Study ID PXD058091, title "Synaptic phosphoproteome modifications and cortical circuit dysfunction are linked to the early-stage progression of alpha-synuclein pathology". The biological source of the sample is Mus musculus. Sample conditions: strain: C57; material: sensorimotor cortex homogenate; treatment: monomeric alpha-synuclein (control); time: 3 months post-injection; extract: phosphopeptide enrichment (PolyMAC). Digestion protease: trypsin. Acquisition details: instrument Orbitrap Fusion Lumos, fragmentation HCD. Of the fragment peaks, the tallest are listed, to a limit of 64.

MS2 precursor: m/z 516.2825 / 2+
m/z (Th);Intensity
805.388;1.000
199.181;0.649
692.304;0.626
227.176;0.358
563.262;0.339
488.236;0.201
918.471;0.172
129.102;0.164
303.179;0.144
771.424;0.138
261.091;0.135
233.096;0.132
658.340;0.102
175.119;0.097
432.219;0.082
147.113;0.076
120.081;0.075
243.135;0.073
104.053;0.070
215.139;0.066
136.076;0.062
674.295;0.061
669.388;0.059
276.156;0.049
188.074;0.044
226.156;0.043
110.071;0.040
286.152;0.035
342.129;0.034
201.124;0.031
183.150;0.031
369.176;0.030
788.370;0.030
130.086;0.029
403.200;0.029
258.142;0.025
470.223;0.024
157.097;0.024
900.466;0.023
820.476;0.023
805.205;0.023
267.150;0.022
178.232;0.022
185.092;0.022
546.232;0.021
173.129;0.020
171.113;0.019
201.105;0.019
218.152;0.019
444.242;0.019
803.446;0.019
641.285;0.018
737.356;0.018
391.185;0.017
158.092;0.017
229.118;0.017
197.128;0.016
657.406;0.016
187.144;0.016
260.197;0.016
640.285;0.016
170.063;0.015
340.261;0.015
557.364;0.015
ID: LLIEMEQR 0.99
Chemical formula: C44H78N12O14S | Theoretical neutral mass: 1030.5481 Da | Error: +2.3 ppm | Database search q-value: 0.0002
Peak labels:
104.053	imm. M
158.092	y_1-NH3
175.119	y_1
199.181	a_2
215.139	internal-IE-CO
227.176	b_2
233.096	internal-EM-CO
243.135	internal-IE
261.091	internal-EM
286.152	y_2-NH3
303.179	y_2
340.261	b_3
403.200	y_6^2
432.219	y_3
546.232	y_4-NH3
563.262	y_4
674.295	y_5-H2O
692.304	y_5
788.370	y_6-NH3
805.388	y_6
900.466	y_7-H2O
918.471	y_7